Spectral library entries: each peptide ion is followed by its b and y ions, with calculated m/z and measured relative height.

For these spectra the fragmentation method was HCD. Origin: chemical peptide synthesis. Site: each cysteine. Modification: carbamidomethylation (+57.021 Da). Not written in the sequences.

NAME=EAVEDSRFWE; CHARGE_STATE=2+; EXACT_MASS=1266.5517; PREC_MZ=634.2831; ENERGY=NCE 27
        MZ  Intensity annotation
  148.0604       0.31         y1
  201.0870       0.42         b2
  300.1554       0.11         b3
  334.1397       0.12         y2
  429.1980       0.03         b4
  481.2082       0.03         y3
  484.7090       0.02       y7²⁺
  534.2433       0.11       y8²⁺
  560.7565       0.03       b9²⁺
  637.3093       0.07         y4
  724.3413       0.35         y5
  787.3581       0.05         b7
  839.3682       0.65         y6
  934.4265       0.17         b8
  968.4108       1.00         y7
 1067.4792       0.40         y8
 1120.5059       0.09         b9
 1138.5164       0.04         y9
//

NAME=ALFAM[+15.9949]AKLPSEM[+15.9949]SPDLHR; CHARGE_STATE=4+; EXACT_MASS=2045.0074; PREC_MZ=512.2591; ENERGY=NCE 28
        MZ  Intensity annotation
  156.5926       0.01       y2²⁺
  175.1190       0.12         y1
  185.1284       0.43         b2
  213.1346       0.05       y3²⁺
  312.1779       0.09         y2
  319.1745       0.37       y5²⁺
  332.1969       0.05         b3
  362.6905       0.10       y6²⁺
  395.5170       0.07      y10³⁺
  403.2340       0.01         b4
  425.2619       0.17         y3
  436.2082       0.11       y7²⁺
  499.5891       0.01      y13³⁺
  500.7295       0.05       y8²⁺
  540.2889       0.11         y4
  544.2455       0.05       y9²⁺
  548.6008       0.20      y14³⁺
  550.2694       0.01         b5
  572.2799       0.40      y15³⁺
  592.7719       0.37      y10²⁺
  621.3027       1.00      y16³⁺
  621.3065       1.00         b6
  637.3416       0.72         y5
  649.3139       0.11      y11²⁺
  658.9974       0.05      y17³⁺
  713.3614       0.11      y12²⁺
  724.3737       0.40         y6
  748.8799       0.26      y13²⁺
  822.3976       0.38      y14²⁺
  857.9162       0.20      y15²⁺
  862.4855       0.05         b8
  871.4091       0.11         y7
 1000.4517       0.01         y8
 1087.4836       0.03         y9
 1184.5365       0.10        y10
 1297.6205       0.01        y11
//

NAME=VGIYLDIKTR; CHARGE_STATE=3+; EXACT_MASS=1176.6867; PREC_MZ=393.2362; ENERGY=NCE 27
        MZ  Intensity annotation
  157.0972       0.12         b2
  175.1190       0.04         y1
  202.6344       0.01       y3²⁺
  259.1765       0.23       y4²⁺
  270.1812       0.03         b3
  276.1666       0.14         y2
  316.6899       0.08       y5²⁺
  373.2320       0.26       y6²⁺
  404.2616       0.26         y3
  433.2445       0.01         b4
  454.7636       1.00       y7²⁺
  502.2948       0.01       b9²⁺
  511.3057       0.17       y8²⁺
  517.3456       0.30         y4
  539.8164       0.75       y9²⁺
  632.3726       0.73         y5
  661.3555       0.01         b6
  745.4567       0.46         y6
  908.5200       0.38         y7
//

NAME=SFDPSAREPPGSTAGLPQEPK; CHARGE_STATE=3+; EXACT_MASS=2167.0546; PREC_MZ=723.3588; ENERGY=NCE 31
        MZ  Intensity annotation
  147.1128       0.04         y1
  235.1077       0.38         b2
  244.1656       0.32         y2
  299.6634       0.08       y5²⁺
  350.1347       0.32         b3
  356.2054       0.03       y6²⁺
  373.2082       0.05         y3
  494.2302       0.03       b9²⁺
  501.2667       0.02         y4
  542.7565       0.03      b10²⁺
  571.2673       0.01      b11²⁺
  591.3117       0.01      y12²⁺
  598.3195       0.85         y5
  614.7833       0.03      b12²⁺
  639.8381       0.10      y13²⁺
  665.3071       0.01      b13²⁺
  700.8257       0.01      b14²⁺
  711.4036       0.06         y6
  729.3364       0.04      b15²⁺
  761.3577       0.02         b7
  768.4250       0.51         y7
  782.4099       0.04      y15²⁺
  817.9285       0.04      y16²⁺
  839.4622       0.20         y8
  861.4445       0.13      y17²⁺
  890.4003       0.14         b8
  909.9709       1.00      y18²⁺
  940.5098       0.10         y9
  967.4843       0.31      y19²⁺
  987.4531       0.03         b9
 1027.5419       0.03        y10
 1084.5634       0.05        y11
 1141.5272       0.02        b11
 1181.6161       0.05        y12
 1228.5593       0.04        b12
 1278.6688       0.03        y13
 1457.6655       0.01        b15
//

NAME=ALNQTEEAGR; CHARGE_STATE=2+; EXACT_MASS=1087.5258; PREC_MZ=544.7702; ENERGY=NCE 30
        MZ  Intensity annotation
  175.1190       0.06         y1
  185.1284       0.60         b2
  232.1404       0.21         y2
  299.1714       0.24         b3
  303.1775       0.30         y3
  331.6588       0.01       y6²⁺
  395.6881       0.06       y7²⁺
  427.2299       0.08         b4
  432.2201       0.35         y4
  452.7096       0.29       y8²⁺
  509.2516       0.06       y9²⁺
  528.2776       0.05         b5
  561.2627       0.55         y5
  657.3203       0.01         b6
  662.3104       1.00         y6
  786.3629       0.01         b7
  790.3690       0.35         y7
  904.4119       0.67         y8
 1017.4960       0.01         y9
//

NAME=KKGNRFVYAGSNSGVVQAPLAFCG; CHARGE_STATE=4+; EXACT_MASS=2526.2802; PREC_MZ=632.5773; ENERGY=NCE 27
        MZ  Intensity annotation
  129.1022       0.37       b2²⁺
  236.0699       0.47         y2
  383.1384       0.15         y3
  489.5881       0.10      b14³⁺
  522.6110       0.07      b15³⁺
  555.6337       0.07      b16³⁺
  598.3199       0.13      b17³⁺
  604.8304       0.09      b11²⁺
  621.9990       0.35      b18³⁺
  654.3499       0.11      b19³⁺
  664.3123       0.22         y6
  692.0446       0.08      b20³⁺
  705.3679       0.06      b13²⁺
  715.7236       0.12      b21³⁺
  733.8786       0.73      b14²⁺
  735.3494       0.12         y7
  783.4128       1.00      b15²⁺
  832.9470       0.30      b16²⁺
  896.9763       0.15      b17²⁺
  932.4948       0.36      b18²⁺
  962.4764       0.07         y9
 1037.5632       0.08      b20²⁺
 1073.0818       0.15      b21²⁺
//

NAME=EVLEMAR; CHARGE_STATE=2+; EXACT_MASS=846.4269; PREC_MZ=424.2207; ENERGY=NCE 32
        MZ  Intensity annotation
  175.1190       0.26         y1
  229.1183       0.10         b2
  246.1561       0.19         y2
  310.1653       0.04       y5²⁺
  342.2024       0.01         b3
  377.1966       0.78         y3
  506.2391       1.00         y4
  619.3232       0.99         y5
  718.3916       0.03         y6
//

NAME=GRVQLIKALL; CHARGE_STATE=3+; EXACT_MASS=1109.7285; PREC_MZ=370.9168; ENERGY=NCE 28
        MZ  Intensity annotation
  132.1019       0.59         y1
  214.1299       0.47         b2
  221.1321       0.07       b4²⁺
  245.1860       0.08         y2
  277.6741       0.03       b5²⁺
  313.1983       0.21         b3
  433.7822       0.46       b8²⁺
  441.2568       1.00         b4
  444.3181       0.52         y4
  490.3242       0.08       b9²⁺
  554.3409       0.64         b5
  557.4021       0.19         y5
  667.4250       0.62         b6
  670.4861       0.03         y6
  795.5200       0.27         b7
  866.5571       0.04         b8
//

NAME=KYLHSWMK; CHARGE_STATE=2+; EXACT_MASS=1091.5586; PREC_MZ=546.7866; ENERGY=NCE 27
        MZ  Intensity annotation
  147.1128       0.37         y1
  278.1533       0.26         y2
  292.1656       0.10         b2
  401.2074       0.03       y6²⁺
  405.2496       0.12         b3
  408.2136       0.05       b6²⁺
  464.2326       0.08         y3
  473.7338       0.12       b7²⁺
  482.7391       0.21       y7²⁺
  542.3085       0.14         b4
  551.2646       0.29         y4
  688.3235       0.51         y5
  801.4076       0.79         y6
  815.4199       0.12         b6
  946.4604       0.35         b7
  964.4709       1.00         y7
//

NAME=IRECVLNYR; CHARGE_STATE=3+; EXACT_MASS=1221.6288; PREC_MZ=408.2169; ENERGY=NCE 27
        MZ  Intensity annotation
  169.5948       0.01       y2²⁺
  175.1190       0.11         y1
  200.1212       0.01       b3²⁺
  226.6162       0.01       y3²⁺
  270.1924       0.03         b2
  280.1365       0.13       b4²⁺
  283.1583       0.04       y4²⁺
  329.6707       0.03       b5²⁺
  332.6925       0.01       y5²⁺
  338.1823       0.19         y2
  386.2127       0.01       b6²⁺
  399.2350       0.07         b3
  412.7078       0.01       y6²⁺
  452.2252       1.00         y3
  555.2797       0.10       y8²⁺
  559.2657       0.60         b4
  565.3093       0.67         y4
  658.3341       0.40         b5
  664.3777       0.04         y5
  771.4182       0.02         b6
  824.4083       0.01         y6
  885.4611       0.01         b7
//

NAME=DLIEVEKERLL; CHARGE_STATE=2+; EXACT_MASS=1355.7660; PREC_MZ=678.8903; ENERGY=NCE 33
        MZ  Intensity annotation
  132.1019       0.01         y1
  229.1183       1.00         b2
  245.1860       0.02         y2
  329.7159       0.02       y5²⁺
  342.2024       0.43         b3
  394.2372       0.02       y6²⁺
  401.2871       0.13         y3
  443.7715       0.15       y7²⁺
  471.2449       0.25         b4
  508.2928       0.29       y8²⁺
  530.3297       0.17         y4
  556.8010       0.14       b9²⁺
  564.8348       0.41       y9²⁺
  570.3134       0.04         b5
  613.3430       0.04      b10²⁺
  621.3768       0.08      y10²⁺
  658.4246       0.26         y5
  699.3560       0.01         b6
  787.4672       0.41         y6
  886.5356       0.39         y7
  956.4935       0.01         b8
 1015.5782       0.51         y8
 1112.5946       0.01         b9
 1128.6624       0.13         y9
//

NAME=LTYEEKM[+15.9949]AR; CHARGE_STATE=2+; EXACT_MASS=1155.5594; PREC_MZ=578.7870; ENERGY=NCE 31
        MZ  Intensity annotation
  175.1190       0.07         y1
  215.1390       0.31         b2
  246.1561       0.05         y2
  325.6682       0.03       y5²⁺
  378.2024       0.02         b3
  390.1895       0.09       y6²⁺
  393.1915       0.11         y3
  471.7211       1.00       y7²⁺
  507.2449       0.06         b4
  521.2864       0.24         y4
  522.2449       0.85       y8²⁺
  636.2875       0.02         b5
  650.3290       0.41         y5
  764.3825       0.01         b6
  779.3716       0.50         y6
  942.4349       0.63         y7
  982.4550       0.01         b8
 1043.4827       0.13         y8
//

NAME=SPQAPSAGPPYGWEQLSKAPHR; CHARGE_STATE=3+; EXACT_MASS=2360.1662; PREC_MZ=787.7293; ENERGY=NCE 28
        MZ  Intensity annotation
  175.1190       0.12         y1
  185.0921       0.14         b2
  313.1506       0.31         b3
  384.1878       0.79         b4
  409.2306       0.20         y3
  480.2677       0.11         y4
  608.3627       0.05         y5
  639.3097       0.12         b7
  695.3947       0.13         y6
  833.4285       0.27      y14²⁺
  861.9391       0.20      y15²⁺
  897.4577       0.12      y16²⁺
  941.4601       0.19      b18²⁺
  989.5001       1.00      y18²⁺
 1025.0187       0.18      y19²⁺
 1025.5051       0.53      b20²⁺
 1065.5800       0.06         y9
//

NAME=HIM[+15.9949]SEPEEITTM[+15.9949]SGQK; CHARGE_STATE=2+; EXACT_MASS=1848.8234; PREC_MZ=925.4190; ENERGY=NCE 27
        MZ  Intensity annotation
  147.1128       0.06         y1
  251.1503       1.00         b2
  275.1714       0.04         y2
  332.1928       0.09         y3
  398.1856       0.13         b3
  419.2249       0.16         y4
  485.2177       0.07         b4
  541.7448       0.01       b9²⁺
  566.2603       0.08         y5
  592.2686       0.01      b10²⁺
  614.2603       0.69         b5
  618.7925       0.03      y11²⁺
  667.3079       0.11         y6
  683.3138       0.01      y12²⁺
  711.3130       0.01         b6
  759.8262       0.01      b13²⁺
  768.3557       0.22         y7
  800.3475       0.01      y14²⁺
  840.3557       0.06         b7
  856.8895       0.05      y15²⁺
  881.4397       0.11         y8
  969.3982       0.11         b8
 1010.4823       0.07         y9
 1082.4823       0.17         b9
 1139.5249       0.02        y10
 1183.5299       0.06        b10
 1236.5776       0.74        y11
 1284.5776       0.03        b11
 1365.6202       0.07        y12
 1431.6130       0.03        b12
 1452.6522       0.17        y13
 1518.6450       0.03        b13
 1575.6665       0.02        b14
 1599.6876       0.32        y14
 1703.7251       0.02        b15
 1712.7717       0.03        y15
//